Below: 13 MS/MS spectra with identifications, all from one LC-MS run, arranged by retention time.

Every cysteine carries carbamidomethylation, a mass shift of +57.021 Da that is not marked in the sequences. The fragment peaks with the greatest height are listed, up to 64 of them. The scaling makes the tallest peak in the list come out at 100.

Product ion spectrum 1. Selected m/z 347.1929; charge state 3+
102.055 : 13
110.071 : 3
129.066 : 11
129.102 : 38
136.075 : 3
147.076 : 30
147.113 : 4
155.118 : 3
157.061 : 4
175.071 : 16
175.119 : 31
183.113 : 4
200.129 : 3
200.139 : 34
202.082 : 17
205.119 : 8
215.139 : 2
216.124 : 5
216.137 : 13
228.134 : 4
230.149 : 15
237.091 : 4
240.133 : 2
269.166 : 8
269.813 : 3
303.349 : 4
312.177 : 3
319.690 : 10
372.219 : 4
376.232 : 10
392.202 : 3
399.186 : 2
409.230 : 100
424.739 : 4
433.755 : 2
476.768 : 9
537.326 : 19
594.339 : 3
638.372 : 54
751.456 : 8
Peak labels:
175.119 y1 +R
312.177 y2 +H
409.230 y3 +P
205.119 y3(2+)
537.326 y4 +K
269.166 y4(2+)
638.372 y5 +T
319.690 y5(2+)
751.456 y6 +I
376.232 y6(2+)
476.768 y8(2+) +SN
175.071 b2 +SS
392.202 y3-17
424.739 y7-17(2+)
157.061 b2-18
147.076 a2
200.139 int. NI-28
202.082 int. SN
215.139 int. IT
228.134 int. NI
230.149 int. TK
110.071 imm. H
Leading candidate: SSNITKPHR 0.99
Precursor error: -0.2 ppm | Intensity explained: 76% | Bond coverage: 8 of 8 | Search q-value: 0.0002

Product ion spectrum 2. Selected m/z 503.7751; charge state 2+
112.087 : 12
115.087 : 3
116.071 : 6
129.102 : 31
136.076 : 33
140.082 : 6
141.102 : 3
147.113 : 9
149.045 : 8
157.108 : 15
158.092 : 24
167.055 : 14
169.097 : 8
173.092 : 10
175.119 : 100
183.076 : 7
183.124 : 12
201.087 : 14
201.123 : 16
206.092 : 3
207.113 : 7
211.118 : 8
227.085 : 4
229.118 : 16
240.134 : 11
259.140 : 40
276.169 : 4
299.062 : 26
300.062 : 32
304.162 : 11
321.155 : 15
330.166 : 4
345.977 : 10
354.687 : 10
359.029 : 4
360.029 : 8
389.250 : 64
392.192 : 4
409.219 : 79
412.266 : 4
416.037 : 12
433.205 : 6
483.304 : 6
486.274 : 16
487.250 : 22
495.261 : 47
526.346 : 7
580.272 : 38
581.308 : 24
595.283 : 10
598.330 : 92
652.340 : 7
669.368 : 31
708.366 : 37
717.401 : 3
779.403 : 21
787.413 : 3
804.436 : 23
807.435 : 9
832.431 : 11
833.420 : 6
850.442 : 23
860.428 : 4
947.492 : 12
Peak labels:
175.119 y1 +R
409.219 y3 +AY
595.283 y5 +AD
708.366 y6 +I
354.687 y6(2+)
779.403 y7 +A
850.442 y8 +A
412.266 b4
483.304 b5 +A
598.330 b6 +D
669.368 b7 +A
832.431 b8 +Y
157.108 y1-18
158.092 y1-17
321.155 y2-17
392.192 y3-17
833.420 y8-17
211.118 b2-17
581.308 b6-17
652.340 b7-17
804.436 a8
495.261 p-17(2+)
112.087 imm. R-17
136.076 imm. Y
Leading candidate: RAAIADAYR 0.99
Precursor error: +0.1 ppm | Intensity explained: 55% | Bond coverage: 8 of 8 | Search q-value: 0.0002

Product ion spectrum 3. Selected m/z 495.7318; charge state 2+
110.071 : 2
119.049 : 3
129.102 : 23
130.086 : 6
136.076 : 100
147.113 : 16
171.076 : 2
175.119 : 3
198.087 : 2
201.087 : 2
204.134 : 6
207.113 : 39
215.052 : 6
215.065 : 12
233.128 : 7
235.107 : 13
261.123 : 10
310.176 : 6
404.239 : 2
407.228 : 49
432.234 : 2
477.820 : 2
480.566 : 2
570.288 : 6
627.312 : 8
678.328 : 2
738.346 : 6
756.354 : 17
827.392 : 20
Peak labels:
147.113 y1 +K
310.176 y2 +Y
407.228 y3 +P
570.288 y4 +Y
627.312 y5 +G
756.354 y6 +E
827.392 y7 +A
235.107 b2 +YA
129.102 y1-18
130.086 y1-17
738.346 y6-18
207.113 a2
201.087 int. AE
233.128 int. YP-28
261.123 int. YP
136.076 imm. Y
Leading candidate: YAEGYPYK 0.99
Precursor error: -0.4 ppm | Intensity explained: 88% | Bond coverage: 7 of 7 | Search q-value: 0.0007

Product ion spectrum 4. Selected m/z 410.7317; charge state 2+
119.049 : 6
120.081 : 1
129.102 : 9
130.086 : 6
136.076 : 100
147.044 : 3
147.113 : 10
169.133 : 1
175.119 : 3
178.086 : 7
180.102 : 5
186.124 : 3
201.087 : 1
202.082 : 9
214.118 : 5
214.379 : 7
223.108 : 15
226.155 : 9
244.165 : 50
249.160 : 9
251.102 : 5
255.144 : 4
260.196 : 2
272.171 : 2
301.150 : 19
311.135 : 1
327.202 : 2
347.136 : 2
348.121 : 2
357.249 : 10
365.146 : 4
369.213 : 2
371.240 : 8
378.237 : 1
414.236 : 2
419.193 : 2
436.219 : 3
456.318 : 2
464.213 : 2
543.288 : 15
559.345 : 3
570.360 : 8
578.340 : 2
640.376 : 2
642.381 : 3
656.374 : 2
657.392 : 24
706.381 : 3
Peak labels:
147.113 y1 +K
244.165 y2 +P
357.249 y3 +L
456.318 y4 +V
570.360 y5 +N
657.392 y6 +S
251.102 b2 +YS
365.146 b3 +N
464.213 b4 +V
129.102 y1-18
130.086 y1-17
226.155 y2-18
347.136 b3-18
348.121 b3-17
223.108 a2
436.219 a4
186.124 int. NV-28
202.082 int. SN
214.118 int. NV
301.150 int. SNV
327.202 int. NVL
414.236 int. SNVL
136.076 imm. Y
Leading candidate: YSNVLPK 0.99
Precursor error: -0.3 ppm | Intensity explained: 76% | Bond coverage: 6 of 6 | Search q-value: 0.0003

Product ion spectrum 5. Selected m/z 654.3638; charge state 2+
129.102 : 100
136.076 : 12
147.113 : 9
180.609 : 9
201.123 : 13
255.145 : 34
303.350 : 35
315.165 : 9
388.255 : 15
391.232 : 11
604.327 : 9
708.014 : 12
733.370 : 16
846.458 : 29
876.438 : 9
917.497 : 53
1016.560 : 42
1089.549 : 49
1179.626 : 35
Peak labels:
147.113 y1 +K
388.255 y4 +GAL
604.327 y6 +TD
733.370 y7 +E
846.458 y8 +L
917.497 y9 +A
1016.560 y10 +V
1179.626 y11 +Y
391.232 b3 +KYV
129.102 y1-18
136.076 imm. Y
Leading candidate: KYVALETDGALK 0.99
Precursor error: -0.2 ppm | Intensity explained: 66% | Bond coverage: 8 of 11 | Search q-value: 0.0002

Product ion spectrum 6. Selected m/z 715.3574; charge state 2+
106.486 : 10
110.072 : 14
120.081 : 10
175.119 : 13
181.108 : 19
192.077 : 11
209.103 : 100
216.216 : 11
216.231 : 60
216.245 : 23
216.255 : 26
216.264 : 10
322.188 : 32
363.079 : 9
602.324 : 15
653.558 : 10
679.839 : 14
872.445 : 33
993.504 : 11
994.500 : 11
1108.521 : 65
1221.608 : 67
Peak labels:
175.119 y1 +R
602.324 y5
993.504 y8 +EYV
1108.521 y9 +D
1221.608 y10 +L
679.839 y11(2+) +H
209.103 b2 +AH
322.188 b3 +L
181.108 a2
110.072 imm. H
994.500 y8 isotope
Leading candidate: AHLDEYVIGQER 0.99
Precursor error: +0.4 ppm | Intensity explained: 63% | Bond coverage: 6 of 11 | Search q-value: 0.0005

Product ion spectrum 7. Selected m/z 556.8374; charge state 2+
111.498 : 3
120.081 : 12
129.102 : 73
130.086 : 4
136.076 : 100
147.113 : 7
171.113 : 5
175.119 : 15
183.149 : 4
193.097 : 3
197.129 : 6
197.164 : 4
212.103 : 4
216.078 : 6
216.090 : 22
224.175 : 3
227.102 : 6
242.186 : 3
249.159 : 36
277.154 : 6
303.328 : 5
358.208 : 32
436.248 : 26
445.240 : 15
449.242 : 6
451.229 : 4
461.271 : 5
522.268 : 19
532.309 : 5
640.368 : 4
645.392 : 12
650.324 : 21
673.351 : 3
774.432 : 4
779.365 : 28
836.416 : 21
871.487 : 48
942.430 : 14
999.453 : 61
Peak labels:
147.113 y1 +K
461.271 y5
532.309 y6 +A
645.392 y7 +L
774.432 y8 +E
871.487 y9 +P
436.248 y9(2+)
242.186 b2 +KI
129.102 y1-18
130.086 y1-17
224.175 b2-18
Leading candidate: KIPELASGLGK 0.99
Precursor error: +0.1 ppm | Intensity explained: 29% | Bond coverage: 6 of 10 | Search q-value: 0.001

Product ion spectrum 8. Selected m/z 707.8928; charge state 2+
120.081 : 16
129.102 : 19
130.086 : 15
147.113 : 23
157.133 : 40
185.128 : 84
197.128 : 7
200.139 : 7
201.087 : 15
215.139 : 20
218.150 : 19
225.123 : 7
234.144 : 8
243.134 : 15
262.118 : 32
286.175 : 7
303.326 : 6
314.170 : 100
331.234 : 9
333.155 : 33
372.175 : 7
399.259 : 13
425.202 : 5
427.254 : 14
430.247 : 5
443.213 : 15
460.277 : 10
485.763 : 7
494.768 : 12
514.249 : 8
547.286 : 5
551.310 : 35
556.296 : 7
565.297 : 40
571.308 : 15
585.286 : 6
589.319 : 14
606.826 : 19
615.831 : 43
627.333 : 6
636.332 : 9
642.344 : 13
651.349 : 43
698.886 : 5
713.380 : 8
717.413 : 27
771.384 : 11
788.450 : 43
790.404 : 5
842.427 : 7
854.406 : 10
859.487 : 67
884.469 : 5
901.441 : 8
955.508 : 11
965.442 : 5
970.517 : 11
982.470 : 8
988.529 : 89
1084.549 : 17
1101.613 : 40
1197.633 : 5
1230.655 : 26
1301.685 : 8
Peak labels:
147.113 y1 +K
218.150 y2 +A
331.234 y3 +L
460.277 y4 +E
589.319 y5 +E
717.413 y6 +K
788.450 y7 +A
859.487 y8 +A
430.247 y8(2+)
988.529 y9 +E
494.768 y9(2+)
1101.613 y10 +I
551.310 y10(2+)
1230.655 y11 +E
615.831 y11(2+)
1301.685 y12 +A
651.349 y12(2+)
185.128 b2 +LA
314.170 b3 +E
427.254 b4 +I
556.296 b5 +E
627.333 b6 +A
955.508 b9 +AKE
1084.549 b10 +E
1197.633 b11 +L
129.102 y1-18
130.086 y1-17
200.139 y2-18
571.308 y5-18
970.517 y9-18
485.763 y9-18(2+)
606.826 y11-18(2+)
642.344 y12-18(2+)
157.133 a2
286.175 a3
399.259 a4
698.886 p-18(2+)
201.087 int. AE
215.139 int. EI-28
225.123 int. EI-18
243.134 int. EI
372.175 int. EIE
443.213 int. AEIE
Leading candidate: LAEIEAAKEELAK 0.99
Precursor error: -0.3 ppm | Intensity explained: 81% | Bond coverage: 12 of 12 | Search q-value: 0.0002
Looks chimeric with: FNAVQM[+15.9949]AAPSFSK/2 at m/z 707.35, with y2 234.144, b2 262.118, b3 333.155, y5 565.297, y6 636.332, y8 854.406, y9 982.470

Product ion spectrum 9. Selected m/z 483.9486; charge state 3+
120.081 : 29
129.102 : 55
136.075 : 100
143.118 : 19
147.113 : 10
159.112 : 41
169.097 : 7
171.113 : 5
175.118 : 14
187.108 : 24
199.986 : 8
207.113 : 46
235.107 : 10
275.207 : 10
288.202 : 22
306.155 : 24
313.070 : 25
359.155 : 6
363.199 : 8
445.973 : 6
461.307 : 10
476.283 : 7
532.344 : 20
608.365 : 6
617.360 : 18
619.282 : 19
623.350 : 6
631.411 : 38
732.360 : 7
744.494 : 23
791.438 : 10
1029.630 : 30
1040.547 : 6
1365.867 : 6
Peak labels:
147.113 y1 +K
275.207 y2 +K
461.307 y4 +SV
532.344 y5 +A
631.411 y6 +V
744.494 y7 +I
1029.630 y10 +GDI
608.365 y12(2+) +SV
235.107 b2 +YA
129.102 y1-18
207.113 a2
143.118 int. VA-28
159.112 int. SV-28
169.097 int. SV-18
171.113 int. VA
187.108 int. SV
359.155 int. SVGD
136.075 imm. Y
Leading candidate: YASVGDIIVASVKK 0.99
Precursor error: +0.1 ppm | Intensity explained: 68% | Bond coverage: 8 of 13 | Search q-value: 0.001

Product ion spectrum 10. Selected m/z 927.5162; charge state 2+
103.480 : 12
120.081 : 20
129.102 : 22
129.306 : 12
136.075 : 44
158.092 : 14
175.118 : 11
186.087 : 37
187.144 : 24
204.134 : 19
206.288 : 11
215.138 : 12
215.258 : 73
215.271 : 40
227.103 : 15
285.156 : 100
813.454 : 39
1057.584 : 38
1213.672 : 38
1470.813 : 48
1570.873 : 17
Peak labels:
204.134 y2 +GK
813.454 y7
1057.584 y9 +IM
1213.672 y11 +GV
1470.813 y14 +GSI
186.087 b2 +NA
285.156 b3 +V
129.102 y1-18
158.092 a2
136.075 imm. Y
Leading candidate: NAVVGSIGVIMPHYVIGK 0.90
Precursor error: -3.0 ppm | Intensity explained: 62% | Bond coverage: 7 of 17 | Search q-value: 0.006

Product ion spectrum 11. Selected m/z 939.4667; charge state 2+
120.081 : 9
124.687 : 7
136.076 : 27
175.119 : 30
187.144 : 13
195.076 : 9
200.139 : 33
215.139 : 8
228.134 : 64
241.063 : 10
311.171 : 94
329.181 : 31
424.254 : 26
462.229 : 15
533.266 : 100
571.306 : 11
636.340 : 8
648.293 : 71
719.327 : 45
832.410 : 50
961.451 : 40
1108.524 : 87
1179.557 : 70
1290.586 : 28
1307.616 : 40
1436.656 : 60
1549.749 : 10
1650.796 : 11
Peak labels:
175.119 y1 +R
462.229 y4 +SAE
533.266 y5 +A
648.293 y6 +D
719.327 y7 +A
832.410 y8 +L
961.451 y9 +E
1108.524 y10 +F
1179.557 y11 +A
1307.616 y12 +Q
1436.656 y13 +E
1549.749 y14 +I
1650.796 y15 +T
228.134 b2 +NL
329.181 b3 +T
571.306 b5 +IE
1290.586 y12-17
311.171 b3-18
424.254 b4-18
200.139 a2
187.144 int. LT-28
215.139 int. LT
120.081 imm. F
Leading candidate: NLTIEQAFELADASAER 0.99
Precursor error: +1.2 ppm | Intensity explained: 94% | Bond coverage: 13 of 16 | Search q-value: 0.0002

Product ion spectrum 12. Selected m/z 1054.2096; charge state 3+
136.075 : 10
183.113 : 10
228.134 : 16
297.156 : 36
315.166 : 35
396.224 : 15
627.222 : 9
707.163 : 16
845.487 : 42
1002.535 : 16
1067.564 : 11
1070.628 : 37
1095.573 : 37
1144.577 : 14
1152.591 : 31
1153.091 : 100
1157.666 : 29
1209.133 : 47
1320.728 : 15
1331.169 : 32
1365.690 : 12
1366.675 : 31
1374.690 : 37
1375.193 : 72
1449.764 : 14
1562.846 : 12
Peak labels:
845.487 y7
1070.628 y9 +PK
1157.666 y10 +S
1320.728 y11 +Y
1449.764 y12 +E
1562.846 y13 +I
1002.535 y17(2+)
1095.573 y19(2+) +GE
1152.591 y20(2+) +N
1209.133 y21(2+) +L
228.134 b2 +IN
315.166 b3 +S
1365.690 y24-17(2+)
297.156 b3-18
396.224 b4-18
1366.675 b13-18
136.075 imm. Y
Leading candidate: INSVSNELNGENIDVIEYSPKPEIFIAR 0.90
Precursor error: -0.6 ppm | Intensity explained: 59% | Bond coverage: 12 of 27 | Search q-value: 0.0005

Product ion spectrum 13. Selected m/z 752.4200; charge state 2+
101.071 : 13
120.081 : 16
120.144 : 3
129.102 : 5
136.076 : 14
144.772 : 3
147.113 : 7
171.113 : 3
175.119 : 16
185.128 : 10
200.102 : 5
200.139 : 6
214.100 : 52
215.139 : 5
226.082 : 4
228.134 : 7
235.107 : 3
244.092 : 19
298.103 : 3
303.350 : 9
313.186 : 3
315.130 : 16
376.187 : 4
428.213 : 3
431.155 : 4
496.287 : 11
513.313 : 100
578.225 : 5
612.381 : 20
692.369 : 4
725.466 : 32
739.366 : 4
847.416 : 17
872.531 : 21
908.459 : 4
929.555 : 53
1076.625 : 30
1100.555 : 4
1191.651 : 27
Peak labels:
175.119 y1 +R
513.313 y4 +PQI
612.381 y5 +V
725.466 y6 +L
872.531 y7 +F
929.555 y8 +G
1076.625 y9 +F
1191.651 y10 +D
185.128 b2 +IA
313.186 b3 +Q
428.213 b4 +D
496.287 y4-17
200.102 int. AQ
244.092 int. QD
315.130 int. AQD
101.071 imm. Q
120.081 imm. F
Leading candidate: IAQDFGFLVPQIR 0.99
Precursor error: +0.6 ppm | Intensity explained: 70% | Bond coverage: 9 of 12 | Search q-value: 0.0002

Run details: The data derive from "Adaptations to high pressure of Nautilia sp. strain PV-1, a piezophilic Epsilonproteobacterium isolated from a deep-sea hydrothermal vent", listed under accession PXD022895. Sample: Nautilia sp. PV-1. Cells lysed in Laemmli buffer with sonication and urea, SDS-PAGE gel bands trypsin-digested, peptides desalted on a precolumn and separated on a 75 µm nano column; label-free spectral counting on Q Exactive HF with nanoelectrospray. Sample details: strain: PV-1; material: cells; genome: NZ_CP026530. Proteins were proteolysed with trypsin. Instrument | Q Exactive HF.